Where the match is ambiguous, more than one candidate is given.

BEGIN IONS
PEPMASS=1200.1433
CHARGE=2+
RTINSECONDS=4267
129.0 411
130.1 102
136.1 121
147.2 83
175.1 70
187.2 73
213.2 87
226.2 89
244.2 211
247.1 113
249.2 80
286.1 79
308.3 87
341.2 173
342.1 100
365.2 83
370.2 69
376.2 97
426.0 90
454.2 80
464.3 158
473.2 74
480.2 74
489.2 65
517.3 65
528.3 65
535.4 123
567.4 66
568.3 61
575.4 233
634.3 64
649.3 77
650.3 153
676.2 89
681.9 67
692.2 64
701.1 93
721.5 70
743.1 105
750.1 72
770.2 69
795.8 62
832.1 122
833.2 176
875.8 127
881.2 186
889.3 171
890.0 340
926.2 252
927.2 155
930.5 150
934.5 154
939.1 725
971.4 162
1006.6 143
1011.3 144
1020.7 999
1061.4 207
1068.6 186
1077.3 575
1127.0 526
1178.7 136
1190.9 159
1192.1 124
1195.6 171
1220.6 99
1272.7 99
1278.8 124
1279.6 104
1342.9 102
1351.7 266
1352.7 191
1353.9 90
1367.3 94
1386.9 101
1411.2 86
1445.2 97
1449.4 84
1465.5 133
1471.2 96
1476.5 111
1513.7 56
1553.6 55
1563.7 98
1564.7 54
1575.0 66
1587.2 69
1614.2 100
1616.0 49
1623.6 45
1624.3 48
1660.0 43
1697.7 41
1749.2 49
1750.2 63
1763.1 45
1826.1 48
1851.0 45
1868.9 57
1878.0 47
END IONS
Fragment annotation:
mz,ion
247.1,y2+
875.8,y16++
365.2,b3+
464.3,b4+
535.4,b5+
650.3,b6+
934.5,b9+
1278.8,b12+
1563.7,b15+
833.2,b16++
939.1,b18++
1020.7,b19++
1077.3,b20++
517.3,b5-H2O+
1127.0,b21++ or y21-H2O++
1190.9,precursor-H2O++
136.1,immonium Y
1279.6,b12+ 13C
1564.7,b15+ 13C
Candidate sequences:
1. KVHVADNGLKTDIGDTLVYIVE, probability 99%
Error: -1.0 ppm; Explained intensity: 35%; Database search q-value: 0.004; Protein match: Leucine--tRNA ligase, cytoplasmic (lars1.L, Q6AX83); Protein positions: 1157-1178; Organism: Xenopus laevis; Residues the ladder does not order: K1-H3, N7-L9, K10-D12, I13-D15, L17-V18, V21-E22

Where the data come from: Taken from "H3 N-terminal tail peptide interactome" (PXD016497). Biological source: Xenopus laevis. Conditions of this sample: material: egg extract; extract: biotinylated H3.3 N-terminal tail peptide pull-down, streptavidin beads. Enzyme used for proteolysis: trypsin. Acquisition details: instrument Orbitrap Fusion, fragmentation HCD. Fragment tolerance: 0.5 m/z.